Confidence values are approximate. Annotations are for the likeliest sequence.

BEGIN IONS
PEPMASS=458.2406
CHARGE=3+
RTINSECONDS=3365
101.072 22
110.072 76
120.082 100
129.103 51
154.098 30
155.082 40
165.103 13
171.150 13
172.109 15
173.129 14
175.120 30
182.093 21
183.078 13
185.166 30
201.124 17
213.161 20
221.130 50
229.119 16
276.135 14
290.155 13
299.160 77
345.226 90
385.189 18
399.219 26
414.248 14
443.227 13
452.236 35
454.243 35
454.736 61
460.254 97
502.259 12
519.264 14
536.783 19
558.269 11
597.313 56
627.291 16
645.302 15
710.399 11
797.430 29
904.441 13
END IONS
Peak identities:
- y1 +R, 175.12
- y3 +GL, 345.23
- y4 +N(+0.98), 460.25
- y5 +H, 597.31
- y5^2+, 299.16
- y6 +L, 710.40
- y7 +S, 797.43
- y7^2+, 399.22
- y9^2+ +FQ, 536.78
- y4-NH3, 443.23
- y8-H2O^2+, 454.24
- y8-NH3^2+, 454.74
- b2-H2O, 182.09
- b2-NH3, 183.08
- b5-H2O, 558.27
- b6-H2O, 645.30
- a1, 101.07
- a2, 172.11
- precursor-H2O^3+, 452.24
- internal-SL-CO, 173.13
- internal-SL, 201.12
- internal-FQ, 276.14
- immonium H, 110.07
- immonium F, 120.08
Candidates:
- QATFQSLHN(+0.98)GLR | 0.99
Chemical formula: C59H93N19O19; Theoretical neutral mass: 1371.6895 Da; Precursor mass error: +7.6 ppm; Explained intensity: 71%; Bond coverage: 7 of 11

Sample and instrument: The sample is from Homo sapiens. The sample: method: Q Exactive, LC-MS/MS. Peptides were produced with trypsin as the protease. MS/MS fragmentation: HCD.